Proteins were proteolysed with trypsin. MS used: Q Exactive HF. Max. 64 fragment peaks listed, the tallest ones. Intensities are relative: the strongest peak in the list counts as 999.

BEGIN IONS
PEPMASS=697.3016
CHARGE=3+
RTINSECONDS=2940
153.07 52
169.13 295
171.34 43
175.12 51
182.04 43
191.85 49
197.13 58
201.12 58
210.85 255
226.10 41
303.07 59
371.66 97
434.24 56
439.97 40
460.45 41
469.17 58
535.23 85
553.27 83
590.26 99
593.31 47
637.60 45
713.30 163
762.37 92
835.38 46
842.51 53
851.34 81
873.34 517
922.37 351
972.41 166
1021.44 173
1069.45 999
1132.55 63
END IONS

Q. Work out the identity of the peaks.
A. 169.13 (int(VP-CO)), 175.12 (y1), 197.13 (int(VP)), 535.23 (y9²⁺), 553.27 (y5), 590.26 (b5), 713.30 (y6), 851.34 (b7), 873.34 (y7), 922.37 (b8), 972.41 (y8), 1021.44 (b9), 1069.45 (y9)

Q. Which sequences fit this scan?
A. KATC[Carbamidomethyl]EC[Carbamidomethyl]TAVPVC[Carbamidomethyl]C[Carbamidomethyl]GSAYR (99%)